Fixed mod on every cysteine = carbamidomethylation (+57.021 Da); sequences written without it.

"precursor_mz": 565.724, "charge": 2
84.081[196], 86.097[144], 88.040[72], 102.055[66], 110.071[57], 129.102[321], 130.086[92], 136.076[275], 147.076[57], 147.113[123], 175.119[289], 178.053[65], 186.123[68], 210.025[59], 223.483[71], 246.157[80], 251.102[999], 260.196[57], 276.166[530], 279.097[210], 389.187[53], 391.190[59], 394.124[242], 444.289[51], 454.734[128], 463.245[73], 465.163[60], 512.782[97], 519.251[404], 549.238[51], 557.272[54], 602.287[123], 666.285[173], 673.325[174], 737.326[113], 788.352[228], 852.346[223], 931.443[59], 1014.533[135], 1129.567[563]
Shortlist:
1) DYDAM[+15.9949]GADTR - 99%
Theoretical neutral mass: 1129.4346 Da
Bonds covered: 7 of 9
Organism: Saccharomyces cerevisiae
Neutral mass: 1129.433 Da
Residues the ladder does not order: D1-Y2, G6-A7
Identified fragments:
a(1): 88.040
imm Y: 136.076
y(1): 175.119
a(2): 251.102
y(2): 276.166
b(2): 279.097
y(3): 391.190
b(3): 394.124
b(4): 465.163
y(5): 519.251
y(6)-CH4SO: 602.287
y(6): 666.285
y(7)-CH4SO: 673.325
y(7): 737.326
y(8)-CH4SO: 788.352
y(8): 852.346

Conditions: Organisms in this study: Chlamydomonas reinhardtii and Saccharomyces cerevisiae. Experimental condition: material: cell lysate; medium: full medium with 2% glucose; extract: GFP-Trap co-immunoprecipitation, on-bead tryptic digest. Peptides were produced with trypsin as the protease. Source instrument: Q Exactive HF. Peaks come from MaxQuant's processed lists, in which most multiply charged fragments are given as 1+.